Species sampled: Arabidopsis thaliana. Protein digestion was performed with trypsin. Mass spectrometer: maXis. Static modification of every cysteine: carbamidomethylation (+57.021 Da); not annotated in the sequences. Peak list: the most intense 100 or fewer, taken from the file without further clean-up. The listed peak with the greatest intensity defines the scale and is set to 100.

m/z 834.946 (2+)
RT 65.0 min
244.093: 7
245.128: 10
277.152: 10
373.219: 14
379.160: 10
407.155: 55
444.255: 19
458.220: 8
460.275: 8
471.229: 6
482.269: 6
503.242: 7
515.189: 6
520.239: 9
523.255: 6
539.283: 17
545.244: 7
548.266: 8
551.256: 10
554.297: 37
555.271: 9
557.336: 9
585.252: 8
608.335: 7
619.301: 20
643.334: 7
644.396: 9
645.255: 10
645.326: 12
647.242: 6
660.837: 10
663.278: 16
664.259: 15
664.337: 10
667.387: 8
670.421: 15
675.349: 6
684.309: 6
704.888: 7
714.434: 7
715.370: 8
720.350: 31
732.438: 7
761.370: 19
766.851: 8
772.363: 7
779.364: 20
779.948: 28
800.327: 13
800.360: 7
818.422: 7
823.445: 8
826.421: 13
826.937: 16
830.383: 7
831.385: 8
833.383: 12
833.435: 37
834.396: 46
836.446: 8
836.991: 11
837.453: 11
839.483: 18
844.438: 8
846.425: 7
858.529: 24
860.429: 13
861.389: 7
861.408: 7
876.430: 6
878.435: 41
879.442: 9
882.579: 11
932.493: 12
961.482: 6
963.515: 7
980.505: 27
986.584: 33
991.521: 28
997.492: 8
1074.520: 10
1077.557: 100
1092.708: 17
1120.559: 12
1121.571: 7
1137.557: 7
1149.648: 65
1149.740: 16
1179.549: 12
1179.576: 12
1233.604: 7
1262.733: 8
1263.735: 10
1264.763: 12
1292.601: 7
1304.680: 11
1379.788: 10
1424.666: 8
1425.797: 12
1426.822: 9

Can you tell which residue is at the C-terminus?
Lysine, K.

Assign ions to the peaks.
b2: 244.093
a3: 379.160
b3: 407.155
y4: 460.275
b4: 520.239
y6: 644.396
y12-NH3++: 704.888
y8: 858.529
y9: 986.584
y10: 1149.648
y11: 1262.733
y11 13C: 1263.735
b11-H2O: 1304.680
y12: 1425.797

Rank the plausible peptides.
NEYIYQTLALLEAK (99%)

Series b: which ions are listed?
b2, b3 and b4.